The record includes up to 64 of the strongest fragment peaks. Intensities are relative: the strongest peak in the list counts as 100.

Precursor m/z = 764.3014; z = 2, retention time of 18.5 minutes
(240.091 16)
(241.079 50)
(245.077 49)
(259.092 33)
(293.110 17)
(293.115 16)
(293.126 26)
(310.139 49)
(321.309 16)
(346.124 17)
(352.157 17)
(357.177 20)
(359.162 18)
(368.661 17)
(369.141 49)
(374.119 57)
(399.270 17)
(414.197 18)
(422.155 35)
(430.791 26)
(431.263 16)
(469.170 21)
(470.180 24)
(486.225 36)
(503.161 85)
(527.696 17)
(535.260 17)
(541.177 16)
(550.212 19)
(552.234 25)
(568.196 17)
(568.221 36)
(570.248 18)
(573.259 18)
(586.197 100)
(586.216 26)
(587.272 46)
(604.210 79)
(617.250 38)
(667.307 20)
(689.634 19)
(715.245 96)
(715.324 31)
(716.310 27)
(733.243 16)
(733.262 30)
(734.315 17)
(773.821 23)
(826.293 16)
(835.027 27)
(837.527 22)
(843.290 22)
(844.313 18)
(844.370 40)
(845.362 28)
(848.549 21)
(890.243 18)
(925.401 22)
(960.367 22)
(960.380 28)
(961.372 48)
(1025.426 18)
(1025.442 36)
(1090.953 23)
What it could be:
- [Acetyl]-SDEETEQVEEQY, probability 0.99
Chemical formula: C62H90N14O31 | Theoretical neutral mass: 1526.5896 Da | Mass error: -0.9 ppm | Share of listed intensity explained: 38% | Backbone bonds with an ion: 6 of 11 | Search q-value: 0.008 | Residues whose order the peaks leave open: S1-D2, E6-V8, Q11-Y12
Annotated peaks: y2 (310.139), y4 (568.221), y8 (1025.442), b2 (245.077), b3 (374.119), b4 (503.161), b5 (604.210), b8 (960.380), y2-NH3 (293.115), y3-NH3 (422.155), y4-H2O (550.212), b5-H2O (586.197), b6-H2O (715.245), a3 (346.124), int(EQV) (357.177)

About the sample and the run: Sample from Mus musculus. Sample conditions: material: muscle; extract: endogenous peptide extract. Was there a digestion step? No, the peptides were measured without protease treatment. The measurements were made on timsTOF HT.